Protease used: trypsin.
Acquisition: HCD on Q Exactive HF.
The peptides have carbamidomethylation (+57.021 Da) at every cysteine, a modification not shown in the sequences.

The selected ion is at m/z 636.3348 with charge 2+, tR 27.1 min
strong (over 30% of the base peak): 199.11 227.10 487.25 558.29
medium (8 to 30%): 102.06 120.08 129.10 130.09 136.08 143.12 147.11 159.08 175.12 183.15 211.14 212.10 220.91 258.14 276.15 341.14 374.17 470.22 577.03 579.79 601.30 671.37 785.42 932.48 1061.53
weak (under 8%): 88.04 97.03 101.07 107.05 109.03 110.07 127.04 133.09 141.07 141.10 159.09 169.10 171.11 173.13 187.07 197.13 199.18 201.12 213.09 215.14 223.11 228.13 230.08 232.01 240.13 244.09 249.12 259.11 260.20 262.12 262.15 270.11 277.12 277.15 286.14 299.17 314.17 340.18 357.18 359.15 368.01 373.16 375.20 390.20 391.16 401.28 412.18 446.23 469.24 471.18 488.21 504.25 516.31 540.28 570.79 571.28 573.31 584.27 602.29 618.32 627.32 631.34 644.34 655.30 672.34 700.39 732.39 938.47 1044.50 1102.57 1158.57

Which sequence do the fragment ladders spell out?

In neutral form, the 2+ precursor at m/z 636.3348 has a mass of 1270.655 Da.

Starting from water plus a proton (19.018), the y series reads from the C-terminus:
y1 147.11: +128.09 = K
y2 276.15: +129.04 = E
y3 390.20: +114.05 = N
y5 558.29: +168.09 = a gap consistent with A + P
y6 671.37: +113.08 = L/I
y8 932.48: +261.11 = a gap consistent with F + N
y9 1061.53: +129.05 = E
y10 1158.57: +97.04 = P
Intact peptide (MH+) less the final y ion: 113.09 = L/I

From the N-terminus, the b series, with one proton (1.007) as its origin:
b2 211.14: +210.13 = a gap consistent with L/I + P
b3 340.18: +129.04 = E
b4 487.25: +147.07 = F
b5 601.30: +114.05 = N
b7 785.42: +184.12 = a gap consistent with A + L/I

b 785.42 plus y 558.29 differs from the neutral mass plus two protons by 71.04 = A
b 785.42 plus y 390.20 differs from the neutral mass plus two protons by 97.05 = P

We match the spectrum to IPEFNLAPNEK, calculated mass 1270.656 Da. The masses do not tell L from I, so that choice is not read from the ladders.

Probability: 99%
Ion assignments:
147.11: y1+ +K
276.15: y2+ +E
390.20: y3+ +N
558.29: y5+ +AP
671.37: y6+ +L
932.48: y8+ +FN
1061.53: y9+ +E
1158.57: y10+ +P
579.79: y10++
211.14: b2+ +IP
340.18: b3+ +E
487.25: b4+ +F
601.30: b5+ +N
785.42: b7+ +LA
129.10: y1-H2O+
130.09: y1-NH3+
258.14: y2-H2O+
470.22: y4-NH3+
540.28: y5-H2O+
1044.50: y9-NH3+
570.79: y10-H2O++
571.28: y10-NH3++
469.24: b4-H2O+
584.27: b5-NH3+
183.15: a2+
141.10: internal-AP-CO
169.10: internal-AP
199.11: internal-PE-CO
212.10: internal-PN
227.10: internal-PE
228.13: internal-NL
244.09: internal-NE
249.12: internal-EF-CO
259.11: internal-EF-H2O
262.12: internal-FN
277.12: internal-EF
299.17: internal-NLA
341.14: internal-PNE
374.17: internal-PEF
375.20: internal-FNL
391.16: internal-EFN
412.18: internal-APNE
672.34: internal-PEFNLA
102.06: immonium E
120.08: immonium F